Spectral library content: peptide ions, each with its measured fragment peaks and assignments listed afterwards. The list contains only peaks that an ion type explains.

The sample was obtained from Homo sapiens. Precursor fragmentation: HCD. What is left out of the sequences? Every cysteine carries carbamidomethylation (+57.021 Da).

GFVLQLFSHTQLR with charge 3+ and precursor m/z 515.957
```
mz 110.072 abund 64 <Imm-H>
mz 120.081 abund 789 <Imm-F>
mz 175.119 abund 145 <y1>
mz 177.103 abund 1000 <a2>
mz 185.165 abund 180 <int VL-CO>
mz 205.098 abund 586 <b2>
mz 213.160 abund 97 <int VL>
mz 214.156 abund 93 <int LQ-CO>
mz 225.101 abund 10 <int SH>
mz 233.166 abund 116 <int LF-CO>
mz 242.150 abund 374 <int LQ>
mz 261.160 abund 80 <int LF>
mz 288.203 abund 53 <y2>
mz 304.166 abund 242 <b3>
mz 318.682 abund 15 <y5-H2O++>
mz 327.689 abund 70 <y5++>
mz 341.220 abund 136 <int VLQ>
mz 355.234 abund 99 <int LQL>
mz 362.200 abund 54 <y6-H2O++>
mz 371.204 abund 117 <y6++>
mz 389.218 abund 24 <int QLF>
mz 416.262 abund 77 <y3>
mz 444.739 abund 167 <y7++>
mz 454.305 abund 15 <int VLQL>
mz 492.276 abund 31 <y8-H2O++>
mz 501.281 abund 248 <y8++>
mz 556.305 abund 232 <y9-H2O++>
mz 556.801 abund 603 <b10-H2O++>
mz 565.313 abund 212 <y9++>
mz 612.853 abund 25 <y10-H2O++>
mz 621.852 abund 412 <y10++>
mz 636.360 abund 80 <y5-H2O>
mz 654.369 abund 195 <y5>
mz 671.390 abund 211 <y11++>
mz 741.402 abund 497 <y6>
mz 870.459 abund 26 <y7-H2O>
mz 888.473 abund 588 <y7>
mz 983.550 abund 18 <y8-H2O>
mz 1001.556 abund 409 <y8>
mz 1129.609 abund 123 <y9>
```
Match confidence: near certain